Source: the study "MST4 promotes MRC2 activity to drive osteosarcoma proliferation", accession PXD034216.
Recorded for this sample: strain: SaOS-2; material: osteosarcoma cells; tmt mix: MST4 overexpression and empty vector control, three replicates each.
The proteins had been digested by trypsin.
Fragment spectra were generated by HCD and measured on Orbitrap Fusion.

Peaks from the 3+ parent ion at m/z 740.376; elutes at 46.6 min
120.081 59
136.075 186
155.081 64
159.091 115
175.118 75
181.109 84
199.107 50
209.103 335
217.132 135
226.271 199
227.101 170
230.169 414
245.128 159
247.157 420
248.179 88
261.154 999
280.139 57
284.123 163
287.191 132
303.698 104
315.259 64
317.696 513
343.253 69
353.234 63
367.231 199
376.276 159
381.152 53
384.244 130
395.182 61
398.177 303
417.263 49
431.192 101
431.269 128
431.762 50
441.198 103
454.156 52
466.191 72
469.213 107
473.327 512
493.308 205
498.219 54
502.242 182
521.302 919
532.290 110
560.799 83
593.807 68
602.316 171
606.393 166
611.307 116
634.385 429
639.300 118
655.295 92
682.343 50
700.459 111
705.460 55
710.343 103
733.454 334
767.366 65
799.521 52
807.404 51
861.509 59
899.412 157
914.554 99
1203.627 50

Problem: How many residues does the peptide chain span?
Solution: 19 residues.

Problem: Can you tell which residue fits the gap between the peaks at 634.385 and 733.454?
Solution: Observed 99.069, residue mass 99.068, matched to valine (V).

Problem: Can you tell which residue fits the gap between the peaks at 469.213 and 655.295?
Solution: The residue matching the gap of 186.082 is tryptophan (W), residue mass 186.079.

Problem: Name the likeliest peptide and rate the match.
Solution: (+229.16)-GPHLVQSDGTVPFWAHAGN
Estimated confidence: high

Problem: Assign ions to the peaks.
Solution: 398.177 y4, 469.213 y5, 655.295 y6, 899.412 y8, 287.191 b1, 384.244 b2, 521.302 b3, 261.154 b3++, 634.385 b4, 317.696 b4++, 733.454 b5, 367.231 b5++, 861.509 b6, 532.290 b8++, 560.799 b9++, 381.152 y4-NH3, 1203.627 b10-H2O, 602.316 b10-H2O++, 493.308 a3, 606.393 a4, 705.460 a5, 181.109 int. AH-CO, 209.103 int. AH, 217.132 int. PF-CO, 245.128 int. PF, 280.139 int. AHA, 395.182 int. WAH, 502.242 int. PFWA, 639.300 int. PFWAH, 710.343 int. PFWAHA, 120.081 F immonium, 159.091 W immonium, 230.169 cleaved tag

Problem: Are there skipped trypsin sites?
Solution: Zero missed sites.

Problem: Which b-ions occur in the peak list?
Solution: b1, b2, b3, b4, b5, b6, b8 and b9.